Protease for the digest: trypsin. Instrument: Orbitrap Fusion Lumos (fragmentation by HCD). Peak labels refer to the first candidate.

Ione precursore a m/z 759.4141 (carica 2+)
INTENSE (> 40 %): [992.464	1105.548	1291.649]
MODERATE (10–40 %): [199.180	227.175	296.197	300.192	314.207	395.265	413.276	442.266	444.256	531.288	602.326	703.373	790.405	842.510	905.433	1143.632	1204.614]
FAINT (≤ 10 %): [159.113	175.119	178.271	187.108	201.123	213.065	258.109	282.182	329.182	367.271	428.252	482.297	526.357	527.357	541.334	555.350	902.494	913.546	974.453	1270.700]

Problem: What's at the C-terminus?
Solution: Arginine, written R.

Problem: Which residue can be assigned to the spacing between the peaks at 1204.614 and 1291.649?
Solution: The two peaks differ by 87.035; this matches serine (S), residue mass 87.032.

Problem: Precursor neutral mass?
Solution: Computed: 1516.814 Da. Method: (m/z − 1.00728) × 2.

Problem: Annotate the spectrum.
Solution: 159.113 (int(SV-CO)); 175.119 (y1); 187.108 (int(SV)); 199.180 (a2); 201.123 (int(IS)); 227.175 (b2); 282.182 (int(ISV-H2O)); 296.197 (b3-H2O); 300.192 (int(ISV)); 314.207 (b3); 395.265 (b4-H2O); 413.276 (b4); 444.256 (y4); 526.357 (b5); 531.288 (y5); 602.326 (y6); 703.373 (y7); 790.405 (y8); 905.433 (y9); 974.453 (y10-H2O); 992.464 (y10); 1105.548 (y11); 1204.614 (y12); 1291.649 (y13)

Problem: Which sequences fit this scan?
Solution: LISVLSDSTASPTAR
Match confidence: 99%

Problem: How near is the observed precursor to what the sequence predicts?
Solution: Referenced to the computed m/z of 759.4121, the error is +2.6 ppm.